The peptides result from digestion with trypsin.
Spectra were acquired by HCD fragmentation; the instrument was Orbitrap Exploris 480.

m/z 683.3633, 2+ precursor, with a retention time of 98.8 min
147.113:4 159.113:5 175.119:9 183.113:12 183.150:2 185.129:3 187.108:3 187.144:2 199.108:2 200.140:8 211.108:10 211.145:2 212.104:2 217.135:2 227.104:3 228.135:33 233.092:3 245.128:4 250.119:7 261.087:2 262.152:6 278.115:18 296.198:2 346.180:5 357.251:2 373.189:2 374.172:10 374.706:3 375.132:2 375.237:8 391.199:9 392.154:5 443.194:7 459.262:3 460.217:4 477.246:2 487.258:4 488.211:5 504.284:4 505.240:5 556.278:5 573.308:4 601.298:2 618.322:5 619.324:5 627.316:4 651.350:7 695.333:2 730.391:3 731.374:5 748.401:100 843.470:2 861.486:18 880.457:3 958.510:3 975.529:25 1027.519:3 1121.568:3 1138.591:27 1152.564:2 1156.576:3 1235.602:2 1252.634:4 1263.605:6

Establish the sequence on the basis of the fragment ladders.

The 2+ precursor ion, m/z 683.3633, has neutral mass 1364.712 Da.

y series read C-terminus first; origin at water plus a proton (19.018):
y1 175.119: +156.101 = R
y2 262.152: +87.033 = S
y3 375.237: +113.085 = L/I
y4 504.284: +129.047 = E
y5 651.350: +147.066 = F
y6 748.401: +97.051 = P
y7 861.486: +113.085 = L/I
y8 975.529: +114.043 = N
y9 1138.591: +163.062 = Y
y10 1252.634: +114.043 = N
Step from the final y ion to the whole peptide (MH+): 113.09 = L/I

b series read N-terminus first; origin at a proton (1.007):
b2 228.135: +227.128 = a gap, perhaps A + R, or L/I + N, or Q + V
b3 391.199: +163.064 = Y
b4 505.240: +114.041 = N
b5 618.322: +113.082 = L/I

Peptide match LNYNLPFEISR; calc. mass 1364.709 Da. Caveat: nothing in these steps tells L from I.

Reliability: firm, 99%
Marked peaks: y1 175.119 | y2 262.152 | y3 375.237 | y4 504.284 | y5 651.350 | y6 748.401 | y6^2 374.706 | y7 861.486 | y8 975.529 | y9 1138.591 | y10 1252.634 | b2 228.135 | b3 391.199 | b4 505.240 | b5 618.322 | y2-NH3 245.128 | y4-NH3 487.258 | y6-H2O 730.391 | y6-NH3 731.374 | y7-H2O 843.470 | y8-NH3 958.510 | y9-NH3 1121.568 | y10-NH3 1235.602 | b2-NH3 211.108 | b3-H2O 373.189 | b3-NH3 374.172 | b4-NH3 488.211 | b5-NH3 601.298 | a2 200.140 | a4 477.246 | internal-LP-CO 183.150 | internal-LP 211.145 | internal-NY-CO 250.119 | internal-NY 278.115 | internal-NYN 392.154